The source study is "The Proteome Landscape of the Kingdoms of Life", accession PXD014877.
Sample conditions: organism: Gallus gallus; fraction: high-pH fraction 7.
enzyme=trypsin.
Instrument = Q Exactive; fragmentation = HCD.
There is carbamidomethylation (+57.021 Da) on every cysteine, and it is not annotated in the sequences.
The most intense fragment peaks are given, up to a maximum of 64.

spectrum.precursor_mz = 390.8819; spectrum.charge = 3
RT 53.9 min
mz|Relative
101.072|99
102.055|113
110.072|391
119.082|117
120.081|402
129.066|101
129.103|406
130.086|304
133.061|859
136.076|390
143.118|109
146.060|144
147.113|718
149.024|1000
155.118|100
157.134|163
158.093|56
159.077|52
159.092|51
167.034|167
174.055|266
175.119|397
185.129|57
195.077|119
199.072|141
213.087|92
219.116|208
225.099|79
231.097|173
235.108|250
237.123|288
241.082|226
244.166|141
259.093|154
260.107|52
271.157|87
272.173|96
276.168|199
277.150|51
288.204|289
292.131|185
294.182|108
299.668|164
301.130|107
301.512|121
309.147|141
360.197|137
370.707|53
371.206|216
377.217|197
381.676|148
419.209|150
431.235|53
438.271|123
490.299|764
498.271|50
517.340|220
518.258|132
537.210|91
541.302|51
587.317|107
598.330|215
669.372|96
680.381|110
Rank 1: M[Oxidation]VLAAAGGISHK 99%
Mods: oxidation on M1; Precursor error: +1.0 ppm; Matched intensity: 25%; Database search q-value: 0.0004; Observed mass: 1169.624 Da; Residues the ladder does not order: M1-L3, G8-I9, S10-H11
Annotated peaks: 110.072 is imm H, 129.103 is y(1)-H2O, 130.086 is y(1)-NH3, 147.113 is y(1), 219.116 is a(2), 271.157 is y(5)^2+, 299.668 is y(6)^2+, 360.197 is b(3), 370.707 is y(8)^2+, 371.206 is y(3), 431.235 is b(4), 438.271 is b(5)-CH4SO, 541.302 is y(5), 598.330 is y(6), 669.372 is y(7)